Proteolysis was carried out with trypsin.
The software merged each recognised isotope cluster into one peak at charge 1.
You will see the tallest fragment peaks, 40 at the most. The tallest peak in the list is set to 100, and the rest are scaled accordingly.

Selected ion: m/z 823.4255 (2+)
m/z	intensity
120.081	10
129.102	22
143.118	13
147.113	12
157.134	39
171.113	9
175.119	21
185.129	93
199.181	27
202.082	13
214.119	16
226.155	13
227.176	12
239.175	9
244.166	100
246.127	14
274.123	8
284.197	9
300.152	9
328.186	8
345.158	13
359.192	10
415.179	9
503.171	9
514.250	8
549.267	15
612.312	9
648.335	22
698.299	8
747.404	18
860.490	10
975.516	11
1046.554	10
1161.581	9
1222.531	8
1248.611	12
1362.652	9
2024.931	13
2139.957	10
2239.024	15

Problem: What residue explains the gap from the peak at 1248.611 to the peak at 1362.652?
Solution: Difference 114.041, in line with asparagine (N) (residue mass 114.043).

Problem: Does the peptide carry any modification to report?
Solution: Yes, this peptide has oxidation to kynurenine on W12.

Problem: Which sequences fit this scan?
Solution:
- IAVNSDADIVVW(kyn)DPK - good

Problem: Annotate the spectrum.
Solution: 129.10 [y1-H2O] | 143.12 [AV-CO internal] | 147.11 [y1] | 157.13 [a2] | 171.11 [AV internal] | 185.13 [b2] | 202.08 [NS internal] | 214.12 [VN internal] | 226.16 [y2-H2O] | 244.17 [y2] | 284.20 [b3] | 328.19 [DIV internal] | 359.19 [y3] | 549.27 [y4] | 648.34 [y5] | 747.40 [y6] | 860.49 [y7] | 975.52 [y8] | 1046.55 [y9] | 1161.58 [y10] | 1248.61 [y11] | 1362.65 [y12]